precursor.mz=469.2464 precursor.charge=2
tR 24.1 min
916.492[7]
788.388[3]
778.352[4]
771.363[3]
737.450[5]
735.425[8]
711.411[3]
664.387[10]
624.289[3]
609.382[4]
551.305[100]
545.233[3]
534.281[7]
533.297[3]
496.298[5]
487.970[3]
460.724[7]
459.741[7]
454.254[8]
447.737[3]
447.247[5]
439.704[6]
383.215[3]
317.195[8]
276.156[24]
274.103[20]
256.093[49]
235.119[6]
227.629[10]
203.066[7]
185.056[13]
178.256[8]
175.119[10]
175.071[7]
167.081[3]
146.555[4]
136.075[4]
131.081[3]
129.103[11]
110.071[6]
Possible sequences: {"DSALPHAAR": "99%"}
Modifications: none
Calculated mass: 936.4777 Da
Precursor mass error: +0.6 ppm
Bond coverage: 6 of 8
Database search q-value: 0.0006
Source protein: E3 ubiquitin-protein ligase makorin-3 (MKRN3, Q13064)
Neutral mass: 936.478 Da
Residues the ladder does not order: D1-S2
Peak annotations: y1 +R = 175.119, y3 +AA = 317.195, y4 +H = 454.254, y4++ = 227.629, y5 +P = 551.305, y5++ = 276.156, y6 +L = 664.387, y7 +A = 735.425, b2 +DS = 203.066, b3 +A = 274.103, y5-NH3 = 534.281, b2-H2O = 185.056, b3-H2O = 256.093, a2 = 175.071, PH internal = 235.119, H immonium = 110.071

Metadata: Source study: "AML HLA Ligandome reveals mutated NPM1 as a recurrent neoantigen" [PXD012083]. Species of origin: Homo sapiens. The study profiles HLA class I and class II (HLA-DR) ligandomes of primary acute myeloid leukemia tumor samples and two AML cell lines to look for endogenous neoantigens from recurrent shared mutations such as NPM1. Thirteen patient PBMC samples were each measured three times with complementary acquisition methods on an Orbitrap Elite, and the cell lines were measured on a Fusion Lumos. Experimental condition: clinical group: acute myeloid leukemia; extract: HLA-bound peptides (immunoprecipitation). No protease step here; the peptides were measured undigested. Precursors were fragmented using HCD.